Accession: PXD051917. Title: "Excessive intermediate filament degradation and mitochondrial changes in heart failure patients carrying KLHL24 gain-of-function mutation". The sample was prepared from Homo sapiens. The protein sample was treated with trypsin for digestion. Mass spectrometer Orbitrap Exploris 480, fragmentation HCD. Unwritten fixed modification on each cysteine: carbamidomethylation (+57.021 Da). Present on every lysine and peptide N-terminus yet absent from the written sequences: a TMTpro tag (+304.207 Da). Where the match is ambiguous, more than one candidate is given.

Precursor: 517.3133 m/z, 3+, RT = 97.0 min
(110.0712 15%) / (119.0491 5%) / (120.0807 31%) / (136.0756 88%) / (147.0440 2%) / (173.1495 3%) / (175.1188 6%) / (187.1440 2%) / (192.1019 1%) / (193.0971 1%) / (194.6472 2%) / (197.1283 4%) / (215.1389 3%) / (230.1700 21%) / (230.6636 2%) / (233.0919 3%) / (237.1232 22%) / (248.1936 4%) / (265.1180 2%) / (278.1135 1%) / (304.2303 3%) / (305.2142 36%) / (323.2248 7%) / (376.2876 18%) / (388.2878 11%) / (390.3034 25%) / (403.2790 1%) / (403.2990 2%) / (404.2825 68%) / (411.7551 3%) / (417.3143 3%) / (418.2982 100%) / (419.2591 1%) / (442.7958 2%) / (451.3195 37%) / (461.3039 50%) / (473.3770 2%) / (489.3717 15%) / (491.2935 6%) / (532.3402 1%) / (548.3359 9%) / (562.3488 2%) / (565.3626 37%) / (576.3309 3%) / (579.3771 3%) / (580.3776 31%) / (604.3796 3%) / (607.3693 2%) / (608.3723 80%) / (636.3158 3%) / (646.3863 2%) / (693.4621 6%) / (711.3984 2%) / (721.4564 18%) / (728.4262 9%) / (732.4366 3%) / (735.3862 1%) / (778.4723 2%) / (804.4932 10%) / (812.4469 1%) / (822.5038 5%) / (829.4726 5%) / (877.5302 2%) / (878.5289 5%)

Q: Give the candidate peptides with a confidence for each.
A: VGFITYNK
ID confidence: 0.99

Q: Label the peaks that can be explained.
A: {"451.3195": "y1", "565.3626": "y2", "728.4262": "y3", "829.4726": "y4", "404.2825": "b1", "461.3039": "b2", "608.3723": "b3", "721.4564": "b4", "822.5038": "b5", "548.3359": "y2-NH3", "711.3984": "y3-NH3", "812.4469": "y4-NH3", "804.4932": "b5-H2O", "376.2876": "a1", "580.3776": "a3", "693.4621": "a4", "187.1440": "internal-IT-CO", "197.1283": "internal-IT-H2O", "215.1389": "internal-IT", "237.1232": "internal-TY-CO", "265.1180": "internal-TY", "278.1135": "internal-YN", "120.0807": "imm. F", "136.0756": "imm. Y", "305.2142": "cleaved tag"}

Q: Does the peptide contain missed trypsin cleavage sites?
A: No site was missed.

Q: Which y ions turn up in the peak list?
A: y1, y2, y3 and y4.

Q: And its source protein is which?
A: Protein transport protein Sec24D (SEC24D, O94855), residues 485 to 492.